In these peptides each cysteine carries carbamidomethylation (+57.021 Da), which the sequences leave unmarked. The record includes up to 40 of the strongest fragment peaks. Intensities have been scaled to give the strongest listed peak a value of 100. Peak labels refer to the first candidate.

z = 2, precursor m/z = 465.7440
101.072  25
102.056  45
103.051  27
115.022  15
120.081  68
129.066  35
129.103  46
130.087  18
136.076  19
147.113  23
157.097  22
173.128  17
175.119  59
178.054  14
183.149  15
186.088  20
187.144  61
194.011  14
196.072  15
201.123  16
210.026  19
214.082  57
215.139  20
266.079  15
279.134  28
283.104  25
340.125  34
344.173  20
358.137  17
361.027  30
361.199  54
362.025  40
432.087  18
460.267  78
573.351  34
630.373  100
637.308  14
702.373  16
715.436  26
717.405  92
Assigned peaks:
175.119 y1
361.199 y2
460.267 y3
573.351 y4
630.373 y5
717.405 y6
214.082 b2
358.137 b4
344.173 y2-NH3
196.072 b2-H2O
283.104 b3-H2O
340.125 b4-H2O
186.088 a2
101.072 immonium Q
Peptide matches:
#1 [Formyl]-GQSGLVWR (confidence 0.90)
PTMs: formylation on the N-terminus
Monoisotopic mass: 929.4719 Da
Precursor error: +1.6 ppm
Bond coverage: 6 of 7
Precursor neutral mass: 929.473 Da

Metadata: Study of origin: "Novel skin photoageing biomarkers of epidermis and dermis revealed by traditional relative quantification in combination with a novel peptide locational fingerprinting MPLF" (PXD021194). Sample source (organism): Homo sapiens. Peptides were produced with trypsin as the protease. How were the spectra acquired? On Q Exactive, using HCD.